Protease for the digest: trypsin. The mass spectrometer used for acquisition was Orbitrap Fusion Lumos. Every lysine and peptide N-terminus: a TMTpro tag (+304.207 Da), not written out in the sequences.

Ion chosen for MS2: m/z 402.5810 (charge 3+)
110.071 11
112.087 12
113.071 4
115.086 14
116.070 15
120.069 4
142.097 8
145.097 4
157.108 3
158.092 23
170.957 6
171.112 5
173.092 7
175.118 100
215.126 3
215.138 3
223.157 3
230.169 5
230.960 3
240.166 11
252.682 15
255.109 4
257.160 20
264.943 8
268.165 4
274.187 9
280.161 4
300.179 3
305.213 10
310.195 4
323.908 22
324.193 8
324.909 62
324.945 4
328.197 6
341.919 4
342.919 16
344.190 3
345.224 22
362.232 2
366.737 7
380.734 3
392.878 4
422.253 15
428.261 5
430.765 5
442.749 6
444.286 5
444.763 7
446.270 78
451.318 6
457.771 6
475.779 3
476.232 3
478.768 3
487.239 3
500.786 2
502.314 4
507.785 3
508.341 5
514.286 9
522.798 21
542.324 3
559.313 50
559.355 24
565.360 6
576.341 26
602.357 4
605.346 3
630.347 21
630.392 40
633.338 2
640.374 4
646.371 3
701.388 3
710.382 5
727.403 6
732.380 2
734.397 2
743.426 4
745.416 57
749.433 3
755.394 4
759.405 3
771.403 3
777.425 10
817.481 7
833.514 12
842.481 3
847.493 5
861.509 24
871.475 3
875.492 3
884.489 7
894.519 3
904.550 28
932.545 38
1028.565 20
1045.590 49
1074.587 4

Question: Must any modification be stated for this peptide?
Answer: No, nothing to report.

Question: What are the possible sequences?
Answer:
1. RDAITAVR | 99%

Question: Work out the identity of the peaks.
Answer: 112.087 is imm(R-NH3), 145.097 is TA-CO internal, 157.108 is y1-H2O+, 158.092 is y1-NH3+, 171.112 is AV internal, 173.092 is TA internal, 175.118 is y1+, 215.126 is y4-NH3++, 215.138 is IT internal, 257.160 is y2-NH3+, 274.187 is y2+, 280.161 is b2-NH3++, 305.213 is intact tag, 324.193 is b3++, 328.197 is y3-NH3+, 345.224 is y3+, 380.734 is b4++, 422.253 is b5-H2O++, 428.261 is y4-H2O+, 446.270 is y4+, 457.771 is b6-H2O++, 542.324 is y5-NH3+, 559.313 is b2-NH3+, 559.355 is y5+, 576.341 is b2+, 630.347 is b3-NH3+, 630.392 is y6+, 727.403 is y7-H2O+, 745.416 is y7+, 833.514 is a5+, 861.509 is b5+, 904.550 is a6+, 932.545 is b6+

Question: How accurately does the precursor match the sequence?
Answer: -0.1 ppm, based on a calculated m/z of 402.5810.

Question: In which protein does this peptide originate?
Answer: Collagen alpha-3(VI) chain (Col6a3, E9PWQ3), residues 505 to 512.

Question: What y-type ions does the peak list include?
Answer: y1, y2, y3, y4, y5, y6 and y7.

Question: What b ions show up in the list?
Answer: b2, b3, b4, b5 and b6.